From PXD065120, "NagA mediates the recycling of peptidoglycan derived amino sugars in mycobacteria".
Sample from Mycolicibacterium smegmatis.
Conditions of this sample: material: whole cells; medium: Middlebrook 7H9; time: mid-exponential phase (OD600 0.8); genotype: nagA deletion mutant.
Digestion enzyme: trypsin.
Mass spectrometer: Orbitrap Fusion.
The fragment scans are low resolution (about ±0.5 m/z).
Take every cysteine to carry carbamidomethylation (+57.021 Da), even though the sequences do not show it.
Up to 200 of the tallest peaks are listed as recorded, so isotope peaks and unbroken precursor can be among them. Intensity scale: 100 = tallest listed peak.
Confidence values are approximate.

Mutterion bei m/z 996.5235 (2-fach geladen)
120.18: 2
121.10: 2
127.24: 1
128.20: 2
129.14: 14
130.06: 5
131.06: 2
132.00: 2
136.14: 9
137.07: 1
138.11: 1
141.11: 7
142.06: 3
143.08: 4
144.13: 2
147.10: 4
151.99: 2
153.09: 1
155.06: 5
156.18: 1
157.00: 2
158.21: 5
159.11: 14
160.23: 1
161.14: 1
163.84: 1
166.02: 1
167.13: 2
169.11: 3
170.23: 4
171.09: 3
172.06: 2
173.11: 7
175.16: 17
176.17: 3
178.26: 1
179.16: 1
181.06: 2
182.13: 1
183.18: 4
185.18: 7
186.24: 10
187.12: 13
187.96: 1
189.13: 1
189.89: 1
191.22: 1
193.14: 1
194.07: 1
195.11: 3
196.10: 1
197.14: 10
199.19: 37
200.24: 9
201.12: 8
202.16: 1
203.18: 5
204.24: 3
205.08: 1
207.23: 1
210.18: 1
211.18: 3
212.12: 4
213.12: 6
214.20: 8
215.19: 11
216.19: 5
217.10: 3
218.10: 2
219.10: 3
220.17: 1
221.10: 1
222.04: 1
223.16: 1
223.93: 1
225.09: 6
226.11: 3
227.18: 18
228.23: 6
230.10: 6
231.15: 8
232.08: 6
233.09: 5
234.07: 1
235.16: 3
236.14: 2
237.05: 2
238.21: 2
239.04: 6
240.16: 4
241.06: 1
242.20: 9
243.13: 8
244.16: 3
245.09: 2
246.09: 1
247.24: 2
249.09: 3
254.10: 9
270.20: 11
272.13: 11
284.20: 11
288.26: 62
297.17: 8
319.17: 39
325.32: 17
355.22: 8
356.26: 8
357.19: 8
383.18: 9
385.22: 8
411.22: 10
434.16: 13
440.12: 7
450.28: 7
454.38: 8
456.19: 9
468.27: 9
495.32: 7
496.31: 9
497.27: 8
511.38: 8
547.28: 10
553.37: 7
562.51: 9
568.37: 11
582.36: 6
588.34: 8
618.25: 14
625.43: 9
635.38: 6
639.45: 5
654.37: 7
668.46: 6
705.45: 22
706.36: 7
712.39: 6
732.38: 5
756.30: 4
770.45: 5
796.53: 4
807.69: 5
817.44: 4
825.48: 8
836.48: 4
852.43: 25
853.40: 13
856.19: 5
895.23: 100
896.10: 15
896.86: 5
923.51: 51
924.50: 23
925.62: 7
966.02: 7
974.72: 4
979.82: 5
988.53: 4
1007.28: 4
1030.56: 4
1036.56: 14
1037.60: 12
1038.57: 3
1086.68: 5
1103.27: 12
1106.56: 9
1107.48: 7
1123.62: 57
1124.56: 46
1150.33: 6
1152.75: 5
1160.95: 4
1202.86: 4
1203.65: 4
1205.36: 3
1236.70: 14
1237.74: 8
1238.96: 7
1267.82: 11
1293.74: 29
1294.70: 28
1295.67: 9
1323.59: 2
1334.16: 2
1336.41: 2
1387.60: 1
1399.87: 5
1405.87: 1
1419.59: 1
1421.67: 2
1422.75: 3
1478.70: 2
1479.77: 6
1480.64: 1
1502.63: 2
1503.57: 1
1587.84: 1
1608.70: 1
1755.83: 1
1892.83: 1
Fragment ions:
F immonium 120.18
y1-NH3 158.21
y1 175.16
a2 199.19
y2-H2O 214.20
y2-NH3 215.19
b2 227.18
b3 284.20
y3 319.17
a4 357.19
b4 385.22
y4 434.16
b5-H2O 496.31
y5 547.28
b6-H2O 553.37
y11++ 562.51
y6 618.25
y7 705.45
y7 M+1 706.36
y8 or b9-NH3 852.43
y9 923.51
y9 M+1 924.50
y10 1036.56
y11-NH3 1106.56
y11-NH3 M+1 1107.48
y11 1123.62
y11 M+1 1124.56
y12 1236.70
y12 M+1 1237.74
y13 1293.74
y13 M+1 1294.70
y15 1478.70
Hits:
1) LIGTEGQGLSIAFSALDSGR (confidence 99%)
Modified residues: none; Error: +0.0 ppm; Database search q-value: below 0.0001; From protein: Acyl-CoA dehydrogenase (MSMEG_0108, A0QNN6); Protein positions: 224-243; Neutral mass: 1991.032 Da